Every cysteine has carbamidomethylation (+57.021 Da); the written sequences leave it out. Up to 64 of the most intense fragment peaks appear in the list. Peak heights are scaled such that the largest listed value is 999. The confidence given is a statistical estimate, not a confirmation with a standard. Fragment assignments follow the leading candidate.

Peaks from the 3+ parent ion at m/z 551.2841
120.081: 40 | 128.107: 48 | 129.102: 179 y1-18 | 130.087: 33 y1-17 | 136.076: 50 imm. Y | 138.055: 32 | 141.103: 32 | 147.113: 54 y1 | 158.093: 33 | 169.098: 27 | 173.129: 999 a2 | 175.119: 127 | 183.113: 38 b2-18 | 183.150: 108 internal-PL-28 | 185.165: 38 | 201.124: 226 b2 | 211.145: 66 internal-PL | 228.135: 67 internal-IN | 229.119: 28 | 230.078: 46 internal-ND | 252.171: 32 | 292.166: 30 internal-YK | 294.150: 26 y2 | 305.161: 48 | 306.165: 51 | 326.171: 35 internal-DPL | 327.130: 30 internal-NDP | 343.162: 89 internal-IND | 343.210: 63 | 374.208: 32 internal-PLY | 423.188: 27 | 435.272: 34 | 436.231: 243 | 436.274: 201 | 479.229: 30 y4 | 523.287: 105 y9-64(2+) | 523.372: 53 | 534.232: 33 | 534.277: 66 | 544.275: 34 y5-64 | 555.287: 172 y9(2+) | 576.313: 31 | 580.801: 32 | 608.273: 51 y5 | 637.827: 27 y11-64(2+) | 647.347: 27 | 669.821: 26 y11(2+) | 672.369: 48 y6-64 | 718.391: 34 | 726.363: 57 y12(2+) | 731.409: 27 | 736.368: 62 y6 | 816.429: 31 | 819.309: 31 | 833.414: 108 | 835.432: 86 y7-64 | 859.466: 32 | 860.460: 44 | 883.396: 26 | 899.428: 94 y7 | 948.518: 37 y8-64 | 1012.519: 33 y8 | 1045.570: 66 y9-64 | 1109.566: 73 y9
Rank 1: TVINDPLYKENAM(+15.99)K
Confidence: confident, 99%
Chemical formula: C72H118N18O24S
Share of listed intensity explained: 65%
Cleavages seen: 10 of 13
Source protein: UDP-glucuronosyltransferase 2B4 (UGT2B4, P06133)
Residues: 431-444
Organism: Homo sapiens
Measured neutral mass: 1650.830 Da
Order not fixed by the main ion series: T1-V2, N4-D5, N11-A12

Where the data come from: The sample was sourced from Homo sapiens. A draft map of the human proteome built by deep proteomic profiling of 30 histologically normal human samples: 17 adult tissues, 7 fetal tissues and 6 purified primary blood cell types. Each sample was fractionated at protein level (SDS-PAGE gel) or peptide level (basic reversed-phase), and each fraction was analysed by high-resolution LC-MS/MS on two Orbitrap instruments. Recorded for this sample: clinical group: histologically normal; time: fetal; material: liver; extract: basic reversed-phase peptide fractionation; method: basic reversed-phase fractionation, LTQ Orbitrap Elite; fraction: 17. enzyme=trypsin. Fragment ions were generated by HCD.